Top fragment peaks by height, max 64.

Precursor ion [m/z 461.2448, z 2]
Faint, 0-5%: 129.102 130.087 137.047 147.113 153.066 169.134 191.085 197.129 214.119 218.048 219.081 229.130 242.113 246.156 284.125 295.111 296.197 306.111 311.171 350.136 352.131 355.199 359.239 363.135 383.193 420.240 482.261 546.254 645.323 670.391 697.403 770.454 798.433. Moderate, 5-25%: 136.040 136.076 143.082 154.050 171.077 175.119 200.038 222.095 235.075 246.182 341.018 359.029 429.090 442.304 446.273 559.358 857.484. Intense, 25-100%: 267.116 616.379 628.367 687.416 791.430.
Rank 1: SM(+15.99)AGLSLAR
Estimated probability: 99%
Mods: oxidation on M2
Elemental formula: C37H68N12O13S
Calculated monoisotopic mass: 920.4750 Da
Precursor mass error: +0.1 ppm
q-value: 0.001
Protein: Uncharacterized protein LOC113493908 (LOC113493908, A0A7E5VHR1)
Protein positions: 697-705
Precursor neutral mass: 920.475 Da
Fragment annotation: 687.416 (y7), 616.379 (y6), 235.075 (b2), 446.273 (y4), 171.077 (b2-CH4SO), 559.358 (y5), 175.119 (y1), 770.454 (y8-CH4SO), 242.113 (b3-CH4SO), 306.111 (b3), 359.239 (y3), 363.135 (b4), 670.391 (y7-NH3), 246.156 (y2), 229.130 (y2-NH3), 191.085 (internal M(+15.99)A-CO), 219.081 (internal M(+15.99)A)

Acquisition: Species listed for the study: Spodoptera frugiperda and Trichoplusia ni. Recorded for this sample: strain: High Five; material: cells; extract: tryptic peptides, high pH reversed-phase prefractionated; method: MaxQuant Andromeda peak list, HCD FTMS. The digesting enzyme was trypsin. Fragments with a clear isotope pattern were recalculated as singly charged ions.